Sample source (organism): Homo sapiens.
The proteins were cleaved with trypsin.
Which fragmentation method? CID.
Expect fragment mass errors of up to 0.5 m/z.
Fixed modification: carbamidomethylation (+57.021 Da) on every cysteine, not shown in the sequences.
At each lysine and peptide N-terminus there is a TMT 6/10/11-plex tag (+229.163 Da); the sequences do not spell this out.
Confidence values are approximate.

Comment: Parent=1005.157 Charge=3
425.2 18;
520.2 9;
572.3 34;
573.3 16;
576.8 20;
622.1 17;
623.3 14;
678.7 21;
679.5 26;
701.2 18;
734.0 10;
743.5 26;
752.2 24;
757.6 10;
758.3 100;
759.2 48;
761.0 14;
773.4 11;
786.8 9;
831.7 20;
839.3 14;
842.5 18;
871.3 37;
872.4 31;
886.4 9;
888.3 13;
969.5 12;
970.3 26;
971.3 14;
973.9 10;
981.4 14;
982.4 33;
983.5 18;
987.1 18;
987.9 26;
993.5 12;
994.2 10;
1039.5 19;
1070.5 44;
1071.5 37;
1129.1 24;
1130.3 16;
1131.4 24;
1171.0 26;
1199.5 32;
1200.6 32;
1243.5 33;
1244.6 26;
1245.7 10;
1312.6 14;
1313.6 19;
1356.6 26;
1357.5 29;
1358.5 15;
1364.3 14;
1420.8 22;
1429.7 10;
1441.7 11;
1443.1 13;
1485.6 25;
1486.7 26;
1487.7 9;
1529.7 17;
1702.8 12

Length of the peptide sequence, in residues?
23 residues in total.

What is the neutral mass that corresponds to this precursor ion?
3012.449 Da; that is (m/z − 1.00728) times 3.

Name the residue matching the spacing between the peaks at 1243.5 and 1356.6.
The match is leucine or isoleucine (L/I): gap 113.1, residue mass 113.1.

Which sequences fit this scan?
* EYTESMCLLESELEAQLGEFHLR (high, 99%)

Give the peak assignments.
425.2 y3 | 572.3 y4 | 701.2 y5 | 758.3 y6 | 871.3 y7 | 1070.5 y9 | 1199.5 y10 | 1312.6 y11 | 1441.7 y12 | 886.4 y15(2+) | 1131.4 y19(2+) | 831.7 y21(3+) | 752.2 b4 | 839.3 b5 | 970.3 b6 | 1243.5 b8 | 1356.6 b9 | 1485.6 b10 | 786.8 b11(2+) | 981.4 y8-18 | 842.5 b12-18(2+) | 573.3 y4 iso1 | 759.2 y6 iso1 | 971.3 b6 iso1 | 1071.5 y9 iso1 | 1244.6 b8 iso1 | 1486.7 b10 iso1

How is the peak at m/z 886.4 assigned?
The signal at m/z 886.4 is annotated y15(2+): the last 15 residues (LESELEAQLGEFHLR), charge 2+.

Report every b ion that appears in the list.
b4, b5, b6, b8, b9, b10 and b11.

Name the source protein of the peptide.
Rho family-interacting cell polarization regulator 1 (RIPOR1, Q6ZS17), residues 190 to 212.

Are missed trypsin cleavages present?
No site was missed.